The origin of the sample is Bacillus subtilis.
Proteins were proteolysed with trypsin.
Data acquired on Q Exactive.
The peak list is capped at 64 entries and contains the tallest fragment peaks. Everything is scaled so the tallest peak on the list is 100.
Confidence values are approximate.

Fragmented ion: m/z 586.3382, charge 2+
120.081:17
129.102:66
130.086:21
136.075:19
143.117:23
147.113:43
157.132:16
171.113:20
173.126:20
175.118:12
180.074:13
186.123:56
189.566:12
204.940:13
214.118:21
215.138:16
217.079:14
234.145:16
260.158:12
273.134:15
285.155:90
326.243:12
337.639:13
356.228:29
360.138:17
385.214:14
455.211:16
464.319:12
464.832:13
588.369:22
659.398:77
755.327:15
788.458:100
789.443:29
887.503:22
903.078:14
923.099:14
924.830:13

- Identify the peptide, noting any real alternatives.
  LGNVEAGAILSK [99%]

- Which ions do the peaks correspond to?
  y8	788.458
b3	285.155
y7	659.398
y1-H2O	129.102
internal NV-CO	186.123
y1	147.113
a2	143.117
y9	887.503
y6	588.369
y1-NH3	130.086
internal NV	214.118
b2	171.113
y2	234.145

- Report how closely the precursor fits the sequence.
  +0.9 ppm, based on a calculated m/z of 586.3377.